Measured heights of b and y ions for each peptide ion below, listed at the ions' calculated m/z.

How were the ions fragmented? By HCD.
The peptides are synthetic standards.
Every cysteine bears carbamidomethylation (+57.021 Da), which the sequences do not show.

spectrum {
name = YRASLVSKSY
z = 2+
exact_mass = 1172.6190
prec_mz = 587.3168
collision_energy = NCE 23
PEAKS
182.081: 7 (y1)
269.113: 46 (y2)
320.172: 4 (b2)
397.208: 10 (y3)
453.264: 30 (b8++)
484.240: 19 (y4)
496.780: 100 (b9++)
505.785: 17 (y9++)
690.393: 71 (b6)
777.425: 51 (b7)
854.462: 5 (y8)
905.520: 65 (b8)
}

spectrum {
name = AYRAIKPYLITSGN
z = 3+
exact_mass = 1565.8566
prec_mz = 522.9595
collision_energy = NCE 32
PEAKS
133.061: 100 (y1)
190.082: 26 (y2)
235.108: 2 (b2)
277.114: 8 (y3)
352.216: 1 (b6++)
378.162: 2 (y4)
391.209: 6 (b3)
400.742: 2 (b7++)
462.246: 4 (b4)
482.274: 7 (b8++)
538.816: 32 (b9++)
575.330: 41 (b5)
588.835: 1 (y11++)
595.358: 14 (b10++)
645.882: 4 (b11++)
666.885: 1 (y12++)
689.398: 4 (b12++)
703.425: 14 (b6)
717.909: 7 (b13++)
963.541: 2 (b8)
992.541: 1 (y9)
1076.625: 2 (b9)
1189.709: 1 (b10)
}

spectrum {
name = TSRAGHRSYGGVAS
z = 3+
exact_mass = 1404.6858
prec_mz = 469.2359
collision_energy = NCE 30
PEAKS
106.050: 25 (y1)
177.087: 16 (y2)
189.087: 1 (b2)
345.188: 1 (b3)
383.707: 1 (b7++)
416.225: 1 (b4)
427.223: 1 (b8++)
473.247: 1 (b5)
508.755: 1 (b9++)
537.265: 2 (b10++)
565.776: 68 (b11++)
610.306: 1 (b6)
615.310: 100 (b12++)
650.829: 52 (b13++)
}

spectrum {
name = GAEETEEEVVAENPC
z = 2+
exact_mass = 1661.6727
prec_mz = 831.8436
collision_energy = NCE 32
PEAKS
129.066: 2 (b2)
179.048: 15 (y1)
258.108: 3 (b3)
276.101: 100 (y2)
387.151: 3 (b4)
390.144: 9 (y3)
488.199: 2 (b5)
590.224: 3 (y5)
617.241: 2 (b6)
689.292: 2 (y6)
746.284: 2 (b7)
788.361: 1 (y7)
875.326: 4 (b8)
974.395: 5 (b9)
1073.463: 1 (b10)
}